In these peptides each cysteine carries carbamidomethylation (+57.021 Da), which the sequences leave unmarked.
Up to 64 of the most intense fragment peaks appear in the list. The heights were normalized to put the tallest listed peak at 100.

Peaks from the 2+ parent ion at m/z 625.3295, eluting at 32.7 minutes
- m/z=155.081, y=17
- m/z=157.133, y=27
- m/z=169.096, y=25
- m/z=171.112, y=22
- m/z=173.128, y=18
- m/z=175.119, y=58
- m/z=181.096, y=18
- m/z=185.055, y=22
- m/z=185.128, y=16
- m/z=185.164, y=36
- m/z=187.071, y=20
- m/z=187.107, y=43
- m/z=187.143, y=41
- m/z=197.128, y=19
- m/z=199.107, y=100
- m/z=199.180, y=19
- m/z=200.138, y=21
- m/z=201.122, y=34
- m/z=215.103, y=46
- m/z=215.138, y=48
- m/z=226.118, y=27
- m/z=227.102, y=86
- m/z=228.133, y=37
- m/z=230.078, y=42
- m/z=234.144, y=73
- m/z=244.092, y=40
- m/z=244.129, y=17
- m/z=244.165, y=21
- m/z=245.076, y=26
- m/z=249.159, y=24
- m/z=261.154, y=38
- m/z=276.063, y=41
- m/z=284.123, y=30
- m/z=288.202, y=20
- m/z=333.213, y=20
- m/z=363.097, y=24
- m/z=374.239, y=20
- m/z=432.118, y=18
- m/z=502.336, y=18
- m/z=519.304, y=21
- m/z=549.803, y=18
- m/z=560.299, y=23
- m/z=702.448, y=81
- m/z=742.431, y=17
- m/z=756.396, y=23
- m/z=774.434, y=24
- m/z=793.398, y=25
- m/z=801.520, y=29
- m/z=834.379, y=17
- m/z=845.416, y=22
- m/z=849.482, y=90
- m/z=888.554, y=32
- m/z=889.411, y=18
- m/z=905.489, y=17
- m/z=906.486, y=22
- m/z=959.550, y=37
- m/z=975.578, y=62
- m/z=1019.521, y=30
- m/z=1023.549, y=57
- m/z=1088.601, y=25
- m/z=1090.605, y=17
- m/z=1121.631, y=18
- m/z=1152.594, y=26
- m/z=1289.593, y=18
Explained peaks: 199.107 is a2; 227.102 is b2; 234.144 is y2; 1023.549 is y9; 959.550 is y9-CH4SO; 284.123 is b3; 1152.594 is y10; 1088.601 is y10-CH4SO; 756.396 is y6; 333.213 is y3
Candidates: {"PEGPLM(+15.99)LYVSK": "confident, 99%"}
PTMs: oxidation on M6 | Mass error: +1.6 ppm | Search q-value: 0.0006 | Precursor neutral mass: 1248.644 Da | Termini: one end was not made by the enzyme | Order not shown by the fragments: P4-L5, M6-Y8, S10-K11

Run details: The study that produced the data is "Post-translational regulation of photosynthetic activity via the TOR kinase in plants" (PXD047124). The sample material stems from Nicotiana benthamiana. Recorded for this sample: material: leaf; treatment: biotin labelling; time: 30 min; extract: streptavidin enrichment of biotinylated proteins. The protease here was trypsin. Instrument: Q Exactive (fragmentation by HCD).